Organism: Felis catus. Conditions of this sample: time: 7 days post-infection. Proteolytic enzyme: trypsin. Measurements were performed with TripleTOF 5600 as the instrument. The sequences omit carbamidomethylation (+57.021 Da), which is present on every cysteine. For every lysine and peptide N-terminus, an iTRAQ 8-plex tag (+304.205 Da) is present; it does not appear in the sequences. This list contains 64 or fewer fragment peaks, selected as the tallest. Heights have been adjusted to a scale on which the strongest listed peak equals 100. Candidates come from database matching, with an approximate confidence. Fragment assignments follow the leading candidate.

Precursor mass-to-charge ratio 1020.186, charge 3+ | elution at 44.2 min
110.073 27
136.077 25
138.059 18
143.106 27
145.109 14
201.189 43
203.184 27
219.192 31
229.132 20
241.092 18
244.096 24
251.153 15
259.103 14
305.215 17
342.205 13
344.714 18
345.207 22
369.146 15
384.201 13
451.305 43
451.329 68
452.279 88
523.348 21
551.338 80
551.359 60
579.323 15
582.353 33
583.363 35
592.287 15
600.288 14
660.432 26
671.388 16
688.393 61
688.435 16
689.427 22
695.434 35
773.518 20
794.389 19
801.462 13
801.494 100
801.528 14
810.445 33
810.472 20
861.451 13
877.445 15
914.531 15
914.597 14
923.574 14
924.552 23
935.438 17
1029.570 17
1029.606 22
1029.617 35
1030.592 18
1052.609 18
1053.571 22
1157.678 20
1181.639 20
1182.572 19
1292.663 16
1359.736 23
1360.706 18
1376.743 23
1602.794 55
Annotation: 582.353 [y2] | 695.434 [y3] | 810.472 [y4] | 1052.609 [y6] | 1181.639 [y7] | 452.279 [b1] | 551.359 [b2] | 344.714 [b3^2] | 801.494 [b4] | 1029.606 [b6] | 1157.678 [b7] | 579.323 [b7^2] | 1359.736 [b9] | 1602.794 [b11] | 1182.572 [b17^2] | 1292.663 [y8-NH3] | 523.348 [a2] | 342.205 [LLD internal] | 110.073 [immonium H] | 305.215 [intact tag]
Best hit: FVHLLDQSDQDFQEELDLMK [near certain, 99%]
Modified residues: only the fixed ones; Elemental formula: C122[13C]14H212N32[15N]2O43S; Monoisotopic mass: 3057.5579 Da; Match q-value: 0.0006; From protein: IQ motif containing GTPase activating protein 1 (IQGAP1, A0ABI7Y4J9); Protein's organism: Felis catus; Order taken from the database: L5-D6, S8-D9, Q10-D11, F12-Q13, E15-L16, M19-K20